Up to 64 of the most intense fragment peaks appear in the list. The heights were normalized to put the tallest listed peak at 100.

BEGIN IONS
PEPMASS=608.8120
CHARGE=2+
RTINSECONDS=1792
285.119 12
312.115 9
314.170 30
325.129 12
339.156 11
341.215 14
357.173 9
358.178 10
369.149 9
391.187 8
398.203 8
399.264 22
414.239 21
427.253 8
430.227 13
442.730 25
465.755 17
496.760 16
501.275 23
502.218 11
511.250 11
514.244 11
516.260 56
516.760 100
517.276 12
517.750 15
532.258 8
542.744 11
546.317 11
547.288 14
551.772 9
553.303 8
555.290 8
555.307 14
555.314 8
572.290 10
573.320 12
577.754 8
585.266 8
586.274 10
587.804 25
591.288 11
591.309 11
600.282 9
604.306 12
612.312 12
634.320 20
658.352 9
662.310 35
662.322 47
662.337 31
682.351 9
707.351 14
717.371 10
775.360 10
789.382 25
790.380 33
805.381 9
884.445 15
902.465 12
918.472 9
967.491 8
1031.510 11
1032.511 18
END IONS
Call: LAEIQDN[Deamidated]SIGR
Probability: 85%
Other possibilities: none
Mods: deamidation on N7
Formula: C50H85N15O20
Calculated monoisotopic mass: 1215.6095 Da
Share of listed intensity explained: 29%
Bonds covered: 5 of 10
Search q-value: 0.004
Protein match: Alkyl hydroperoxide reductase C (ahpC, A0A5C6KXB7)
Location: 134-144
Organism: Phocaeicola dorei
Precursor neutral mass: 1215.609 Da
Ion assignments:
- 516.760: y9++
- 662.310: y6
- 790.380: y7
- 314.170: b3
- 399.264: a4
- 414.239: y4-H2O
- 1032.511: y9
- 547.288: y5
- 427.253: b4
- 555.314: b5
- 967.491: b9-H2O

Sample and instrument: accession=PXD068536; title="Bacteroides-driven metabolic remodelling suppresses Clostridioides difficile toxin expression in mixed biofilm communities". This sample is of Phocaeicola dorei CL02T00C15 origin. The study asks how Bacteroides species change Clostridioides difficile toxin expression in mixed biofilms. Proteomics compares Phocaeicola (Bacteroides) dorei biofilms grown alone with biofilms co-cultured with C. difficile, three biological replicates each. The sample: strain: CL02T00C15; medium: SAB+ broth. The protein sample was treated with trypsin for digestion. Instrument used: timsTOF Pro.